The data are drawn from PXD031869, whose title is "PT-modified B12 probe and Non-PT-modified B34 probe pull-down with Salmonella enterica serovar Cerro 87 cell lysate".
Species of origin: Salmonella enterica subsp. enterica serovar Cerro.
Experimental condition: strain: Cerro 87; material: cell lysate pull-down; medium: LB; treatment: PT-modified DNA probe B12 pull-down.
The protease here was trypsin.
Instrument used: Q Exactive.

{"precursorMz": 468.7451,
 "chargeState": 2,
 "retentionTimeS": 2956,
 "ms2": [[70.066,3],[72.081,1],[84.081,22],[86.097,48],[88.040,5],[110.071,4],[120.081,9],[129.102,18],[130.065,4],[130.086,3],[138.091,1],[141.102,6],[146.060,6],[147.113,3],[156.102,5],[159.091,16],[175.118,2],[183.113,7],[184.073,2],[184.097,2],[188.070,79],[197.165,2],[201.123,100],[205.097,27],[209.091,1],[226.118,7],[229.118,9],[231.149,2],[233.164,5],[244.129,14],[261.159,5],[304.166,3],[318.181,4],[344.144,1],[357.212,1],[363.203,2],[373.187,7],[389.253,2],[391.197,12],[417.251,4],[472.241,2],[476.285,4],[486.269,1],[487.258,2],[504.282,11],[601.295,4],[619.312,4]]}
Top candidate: DLDKFLW, 0.60; alternatively anything else, 0.40
Precursor neutral mass: 935.476 Da
Identified fragments: 201.123 a2 | 86.097 immonium L/I | 205.097 y1 | 84.081 immonium K-NH3 | 159.091 immonium W | 244.129 int(DK) | 391.197 int(DKF) | 504.282 int(LDKF) | 229.118 b2 | 120.081 immonium F | 261.159 int(FL) | 88.040 a1 | 233.164 int(FL-CO) | 318.181 y2 | 619.312 b5 | 601.295 b5-H2O | 389.253 int(KFL) | 472.241 b4 | 357.212 int(LDK) | 344.144 b3